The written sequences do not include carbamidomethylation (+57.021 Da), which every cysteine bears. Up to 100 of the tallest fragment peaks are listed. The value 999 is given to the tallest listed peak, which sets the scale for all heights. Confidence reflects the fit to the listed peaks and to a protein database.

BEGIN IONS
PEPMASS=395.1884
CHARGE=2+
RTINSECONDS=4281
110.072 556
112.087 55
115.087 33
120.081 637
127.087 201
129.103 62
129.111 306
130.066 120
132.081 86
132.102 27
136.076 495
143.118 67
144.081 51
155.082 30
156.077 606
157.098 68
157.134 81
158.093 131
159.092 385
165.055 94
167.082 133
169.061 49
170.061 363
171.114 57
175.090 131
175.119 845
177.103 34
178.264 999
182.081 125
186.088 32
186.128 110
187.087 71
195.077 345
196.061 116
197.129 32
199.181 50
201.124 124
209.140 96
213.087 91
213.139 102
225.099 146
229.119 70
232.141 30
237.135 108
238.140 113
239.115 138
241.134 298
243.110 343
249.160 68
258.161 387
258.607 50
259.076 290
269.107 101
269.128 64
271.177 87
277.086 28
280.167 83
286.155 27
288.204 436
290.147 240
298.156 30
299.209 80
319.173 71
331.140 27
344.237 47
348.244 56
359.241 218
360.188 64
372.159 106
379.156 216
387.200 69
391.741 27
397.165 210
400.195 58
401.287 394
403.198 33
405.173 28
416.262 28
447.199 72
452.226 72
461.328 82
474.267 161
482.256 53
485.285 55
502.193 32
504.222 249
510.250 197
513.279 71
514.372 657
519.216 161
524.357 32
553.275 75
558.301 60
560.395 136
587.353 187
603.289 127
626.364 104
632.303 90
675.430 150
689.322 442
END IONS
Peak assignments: y1 (156.077); y2 (243.110); y4 (447.199); y5 (504.222); y6 (603.289); b2 (286.155); b4 (400.195); y2-H2O (225.099); a2 (258.161); imm H (110.072); imm F (120.081); imm W (159.092)
Peptide call: WVGGFSH (confidence 90%)
Mods: none
Chemical formula: C38H48N10O9
Share of listed intensity explained: 22%
Bonds covered: 6 of 6
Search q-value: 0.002
Protein: Glycosyl/methyltransferase hybrid protein (RHE_CH00755, Q2KC67)
Position in protein: 176-182
Order not fixed by the main ion series: none

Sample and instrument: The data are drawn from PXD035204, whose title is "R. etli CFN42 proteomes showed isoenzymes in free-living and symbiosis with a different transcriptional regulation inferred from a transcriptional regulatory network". In terms of species, the sample is from Rhizobium etli CFN 42. Cells lysed in urea/CHAPS, reduced, alkylated with IAA, ethanol-precipitated, lysines chemically acetylated, trypsin-digested, SDC removed; nano-LC-MS/MS on Orbitrap, MaxQuant label-free identification. Experimental condition: strain: CFN42; material: free-living cells; setting: free-living culture; time: 6 h growth; medium: minimal medium with ammonium chloride and succinate. Digestion enzyme: trypsin. These are HCD spectra acquired on LTQ.